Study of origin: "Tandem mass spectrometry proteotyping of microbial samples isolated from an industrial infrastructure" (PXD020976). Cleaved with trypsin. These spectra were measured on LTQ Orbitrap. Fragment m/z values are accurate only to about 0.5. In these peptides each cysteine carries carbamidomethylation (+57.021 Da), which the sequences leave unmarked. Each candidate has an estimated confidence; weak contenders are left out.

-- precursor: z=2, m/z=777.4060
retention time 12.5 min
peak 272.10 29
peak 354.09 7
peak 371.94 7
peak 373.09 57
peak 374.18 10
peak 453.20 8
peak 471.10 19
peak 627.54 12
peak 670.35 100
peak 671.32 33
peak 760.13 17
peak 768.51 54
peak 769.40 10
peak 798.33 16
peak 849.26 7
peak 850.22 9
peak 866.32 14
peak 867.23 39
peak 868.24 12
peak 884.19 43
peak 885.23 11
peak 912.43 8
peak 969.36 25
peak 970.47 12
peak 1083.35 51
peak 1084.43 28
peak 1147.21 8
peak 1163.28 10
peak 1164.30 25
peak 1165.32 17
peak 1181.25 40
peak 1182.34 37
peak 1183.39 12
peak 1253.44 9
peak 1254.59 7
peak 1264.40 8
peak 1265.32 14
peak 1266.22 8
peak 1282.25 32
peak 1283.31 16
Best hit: SGGVAVNGNQPSLTPR
Probability: 99%
Chemical formula: C64H108N22O23
Calculated monoisotopic mass: 1552.7958 Da
Mass error: +1.1 ppm
Matched intensity: 86%
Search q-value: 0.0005
Observed mass: 1552.797 Da
Peak assignments: 670.35 y6, 373.09 y3, 768.51 precursor-18^2, 1083.35 y10, 884.19 b10, 1181.25 b13, 867.23 b10-17, 671.32 y6 isotope, 1282.25 b14, 272.10 y2, 1084.43 y10 isotope, 1164.30 b13-17 or y11-18, 969.36 y9, 471.10 b6, 1283.31 b14 isotope, 798.33 y7, 1265.32 b14-17, 866.32 b10-18, 970.47 y9 isotope, 627.54 y12^2, 868.24 b10-17 isotope, 885.23 b10 isotope, 374.18 y3 isotope, 1163.28 b13-18, 1253.44 y12, 1264.40 b14-18, 453.20 b6-18, 1266.22 b14-17 isotope, 912.43 y8, 371.94 b5, 354.09 b5-18